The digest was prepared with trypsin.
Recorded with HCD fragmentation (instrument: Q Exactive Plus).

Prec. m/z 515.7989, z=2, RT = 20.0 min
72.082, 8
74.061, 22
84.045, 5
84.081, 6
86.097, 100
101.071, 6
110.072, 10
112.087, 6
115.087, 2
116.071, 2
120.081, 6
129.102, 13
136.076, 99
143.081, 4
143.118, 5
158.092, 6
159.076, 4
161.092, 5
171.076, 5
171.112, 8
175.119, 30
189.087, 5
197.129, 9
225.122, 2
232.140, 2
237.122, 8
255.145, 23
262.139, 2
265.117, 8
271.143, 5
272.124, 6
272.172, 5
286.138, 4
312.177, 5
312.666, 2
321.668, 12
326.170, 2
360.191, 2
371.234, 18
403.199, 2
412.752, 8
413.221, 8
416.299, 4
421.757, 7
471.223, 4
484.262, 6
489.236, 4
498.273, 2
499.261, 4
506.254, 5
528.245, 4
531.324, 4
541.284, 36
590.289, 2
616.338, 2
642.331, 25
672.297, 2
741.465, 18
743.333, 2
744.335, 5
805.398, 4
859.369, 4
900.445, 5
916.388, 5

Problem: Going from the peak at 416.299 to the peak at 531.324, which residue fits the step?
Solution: The residue matching the gap of 115.025 is aspartate (D), residue mass 115.027.

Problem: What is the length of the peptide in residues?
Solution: The peptide has 9 residues.

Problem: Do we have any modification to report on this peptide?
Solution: None.

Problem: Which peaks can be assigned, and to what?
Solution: 175.119 -> y1 +R, 416.299 -> y3 +KI, 531.324 -> y4 +D, 741.465 -> y6 +PL, 371.234 -> y6 2+, 421.757 -> y7 2+ +T, 189.087 -> b2 +TS, 158.092 -> y1-NH3, 412.752 -> y7-H2O 2+, 171.076 -> b2-H2O, 272.124 -> b3-H2O, 74.061 -> a1, 161.092 -> a2, 262.139 -> a3, 286.138 -> int STP, 326.170 -> int PLD, 84.081 -> immonium K-NH3, 86.097 -> immonium L/I, 112.087 -> immonium R-NH3

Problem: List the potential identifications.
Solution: TSTPLDKIR
Estimated confidence: fairly high, 95%

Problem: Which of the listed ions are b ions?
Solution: b2.

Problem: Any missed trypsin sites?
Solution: The number of missed sites is 1: after K7.